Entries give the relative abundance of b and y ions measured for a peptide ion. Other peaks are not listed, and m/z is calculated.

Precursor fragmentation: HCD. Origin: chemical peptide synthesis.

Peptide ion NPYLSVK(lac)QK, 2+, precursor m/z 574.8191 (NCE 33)
	x=147.113 y=20 [y1]
	x=212.103 y=13 [b2]
	x=275.171 y=15 [y2]
	x=375.166 y=27 [b3]
	x=475.287 y=43 [y3]
	x=488.250 y=1 [b4]
	x=517.798 y=14 [y8^2]
	x=575.282 y=80 [b5]
	x=661.388 y=100 [y5]
	x=674.351 y=1 [b6]
	x=774.472 y=83 [y6]
	x=937.535 y=40 [y7]
	x=1034.588 y=3 [y8]

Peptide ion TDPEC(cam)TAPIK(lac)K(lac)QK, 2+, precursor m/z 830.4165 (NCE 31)
	x=147.113 y=10 [y1]
	x=217.082 y=10 [b2]
	x=275.171 y=5 [y2]
	x=314.135 y=3 [b3]
	x=443.177 y=6 [b4]
	x=443.274 y=2 [y6^2]
	x=475.287 y=22 [y3]
	x=478.792 y=1 [y7^2]
	x=675.404 y=13 [y4]
	x=775.293 y=1 [b7]
	x=788.488 y=6 [y5]
	x=885.540 y=100 [y6]
	x=956.578 y=23 [y7]
	x=1057.625 y=27 [y8]

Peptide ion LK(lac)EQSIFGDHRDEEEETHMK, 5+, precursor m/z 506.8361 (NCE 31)
	x=147.113 y=28 [y1]
	x=258.634 y=3 [y4^2]
	x=278.153 y=11 [y2]
	x=286.158 y=7 [b4^2]
	x=314.207 y=25 [b2]
	x=323.155 y=4 [y5^2]
	x=329.674 y=4 [b5^2]
	x=383.157 y=1 [y9^3]
	x=386.216 y=11 [b6^2]
	x=415.212 y=4 [y3]
	x=435.191 y=1 [y10^3]
	x=443.250 y=21 [b3]
	x=452.197 y=3 [y7^2]
	x=480.877 y=5 [y11^3]
	x=500.248 y=2 [b12^3]
	x=516.260 y=7 [y4]
	x=519.220 y=5 [y12^3]
	x=538.227 y=32 [y13^3]
	x=543.262 y=1 [b13^3]
	x=571.309 y=11 [b4]
	x=574.232 y=3 [y9^2]
	x=586.276 y=1 [b14^3]
	x=587.250 y=100 [y14^3]
	x=624.944 y=10 [y15^3]
	x=645.302 y=3 [y5]
	x=652.283 y=2 [y10^2]
	x=653.955 y=1 [y16^3]
	x=658.341 y=24 [b5]
	x=720.812 y=25 [y11^2]
	x=771.425 y=7 [b6]
	x=774.345 y=4 [y6]
	x=778.326 y=8 [y12^2]
	x=795.354 y=1 [b19^3]
	x=806.836 y=11 [y13^2]
	x=814.389 y=1 [b13^2]
	x=880.371 y=4 [y14^2]
	x=903.388 y=2 [y7]
	x=1032.430 y=1 [y8]

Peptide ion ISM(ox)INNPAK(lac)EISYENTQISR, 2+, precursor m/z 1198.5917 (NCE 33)
	x=175.119 y=16 [y1]
	x=262.151 y=20 [y2]
	x=348.159 y=27 [b3]
	x=375.235 y=9 [y3]
	x=461.243 y=5 [b4]
	x=503.294 y=7 [y4]
	x=575.286 y=8 [b5]
	x=604.341 y=7 [y5]
	x=689.329 y=16 [b6]
	x=718.384 y=24 [y6]
	x=847.427 y=20 [y7]
	x=854.431 y=6 [y14^2]
	x=857.419 y=10 [b8]
	x=1010.490 y=29 [y8]
	x=1011.478 y=10 [b17^2]
	x=1057.535 y=4 [b9]
	x=1097.522 y=92 [y9]
	x=1098.534 y=23 [y18^2]
	x=1210.606 y=54 [y10]
	x=1339.649 y=75 [y11]
	x=1539.765 y=35 [y12]
	x=1610.802 y=15 [y13]
	x=1707.855 y=100 [y14]
	x=1821.898 y=18 [y15]
	x=1935.941 y=12 [y16]

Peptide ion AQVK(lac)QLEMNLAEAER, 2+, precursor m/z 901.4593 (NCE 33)
	x=175.119 y=41 [y1]
	x=200.103 y=95 [b2]
	x=299.171 y=26 [b3]
	x=304.162 y=9 [y2]
	x=375.199 y=25 [y3]
	x=499.287 y=16 [b4]
	x=504.241 y=14 [y4]
	x=575.278 y=24 [y5]
	x=627.346 y=6 [b5]
	x=802.405 y=37 [y7]
	x=933.446 y=64 [y8]
	x=1062.488 y=100 [y9]
	x=1175.573 y=100 [y10]
	x=1303.631 y=98 [y11]
	x=1503.747 y=58 [y12]
	x=1602.816 y=30 [y13]

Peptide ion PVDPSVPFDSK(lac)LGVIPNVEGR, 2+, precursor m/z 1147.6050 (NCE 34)
	x=175.119 y=21 [y1]
	x=197.128 y=7 [b2]
	x=232.140 y=10 [y2]
	x=312.155 y=58 [b3]
	x=361.183 y=6 [y3]
	x=409.208 y=6 [b4]
	x=460.251 y=3 [y4]
	x=496.240 y=14 [b5]
	x=595.309 y=10 [b6]
	x=671.347 y=66 [y6]
	x=784.431 y=17 [y7]
	x=850.454 y=7 [y15^2]
	x=883.500 y=6 [y8]
	x=899.989 y=4 [y16^2]
	x=940.521 y=31 [y9]
	x=1053.605 y=19 [y10]
	x=1253.721 y=8 [y11]
	x=1340.753 y=26 [y12]
	x=1455.780 y=6 [y13]
	x=1699.901 y=100 [y15]

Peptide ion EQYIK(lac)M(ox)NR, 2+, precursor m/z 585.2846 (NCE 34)
	x=175.119 y=100 [y1]
	x=258.108 y=28 [b2]
	x=289.162 y=18 [y2]
	x=375.202 y=7 [y5^2]
	x=436.197 y=16 [y3]
	x=636.313 y=35 [y4]
	x=734.372 y=8 [b5]
	x=749.397 y=11 [y5]
	x=912.461 y=11 [y6]

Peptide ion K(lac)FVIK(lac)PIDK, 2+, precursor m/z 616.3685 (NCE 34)
	x=147.113 y=5 [y1]
	x=262.140 y=17 [y2]
	x=348.192 y=32 [b2]
	x=375.224 y=3 [y3]
	x=393.242 y=1 [y6^2]
	x=447.260 y=33 [b3]
	x=472.277 y=100 [y4]
	x=560.344 y=5 [b4]
	x=672.393 y=31 [y5]
	x=760.460 y=2 [b5]
	x=785.477 y=28 [y6]
	x=884.545 y=47 [y7]
	x=1031.614 y=17 [y8]

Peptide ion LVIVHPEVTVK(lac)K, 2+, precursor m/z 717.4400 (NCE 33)
	x=147.113 y=28 [y1]
	x=213.160 y=51 [b2]
	x=326.244 y=41 [b3]
	x=347.229 y=40 [y2]
	x=425.312 y=7 [b4]
	x=436.758 y=7 [y7^2]
	x=446.297 y=7 [y3]
	x=505.287 y=24 [y8^2]
	x=547.345 y=6 [y4]
	x=562.371 y=23 [b5]
	x=611.364 y=11 [y10^2]
	x=646.413 y=5 [y5]
	x=660.898 y=7 [y11^2]
	x=872.509 y=100 [y7]
	x=1009.568 y=32 [y8]
	x=1087.651 y=8 [b10]
	x=1108.636 y=20 [y9]
	x=1221.720 y=14 [y10]
	x=1287.767 y=5 [b11]

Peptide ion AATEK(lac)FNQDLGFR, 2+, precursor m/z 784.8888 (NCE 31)
	x=143.081 y=20 [b2]
	x=175.119 y=94 [y1]
	x=244.129 y=13 [b3]
	x=322.187 y=11 [y2]
	x=368.193 y=4 [y6^2]
	x=373.172 y=9 [b4]
	x=379.209 y=37 [y3]
	x=492.293 y=34 [y4]
	x=573.288 y=26 [b5]
	x=607.320 y=23 [y5]
	x=720.356 y=14 [b6]
	x=735.378 y=14 [y6]
	x=849.421 y=69 [y7]
	x=996.490 y=100 [y8]
	x=1196.606 y=51 [y9]
	x=1325.648 y=17 [y10]

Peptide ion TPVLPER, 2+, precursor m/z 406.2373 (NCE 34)
	x=175.119 y=27 [y1]
	x=199.108 y=1 [b2]
	x=298.176 y=23 [b3]
	x=304.162 y=2 [y2]
	x=401.214 y=100 [y3]
	x=411.260 y=7 [b4]

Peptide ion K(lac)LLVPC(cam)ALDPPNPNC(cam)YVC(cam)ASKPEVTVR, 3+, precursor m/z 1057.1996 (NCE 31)
	x=175.119 y=2 [y1]
	x=274.187 y=1 [y2]
	x=314.207 y=35 [b2]
	x=375.235 y=1 [y3]
	x=427.292 y=95 [b3]
	x=458.267 y=1 [y8^2]
	x=474.303 y=1 [y4]
	x=526.360 y=18 [b4]
	x=573.800 y=1 [y10^2]
	x=603.346 y=2 [y5]
	x=623.413 y=1 [b5]
	x=700.399 y=14 [y6]
	x=841.903 y=1 [y14^2]
	x=854.480 y=1 [b7]
	x=881.437 y=1 [b15^2]
	x=915.526 y=2 [y8]
	x=947.451 y=1 [y16^2]
	x=1012.503 y=1 [b17^2]
	x=1102.017 y=100 [y19^2]
	x=1128.036 y=1 [b19^2]
	x=1146.594 y=1 [y10]
	x=1235.600 y=1 [b21^2]
	x=1348.648 y=1 [b23^2]
	x=1893.895 y=1 [y16]

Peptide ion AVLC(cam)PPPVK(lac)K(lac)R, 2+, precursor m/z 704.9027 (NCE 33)
	x=171.113 y=22 [b2]
	x=175.119 y=9 [y1]
	x=284.197 y=16 [b3]
	x=375.235 y=2 [y2]
	x=386.240 y=7 [y5^2]
	x=434.766 y=26 [y6^2]
	x=483.293 y=46 [y7^2]
	x=575.351 y=1 [y3]
	x=771.472 y=15 [y5]
	x=868.525 y=31 [y6]
	x=965.578 y=100 [y7]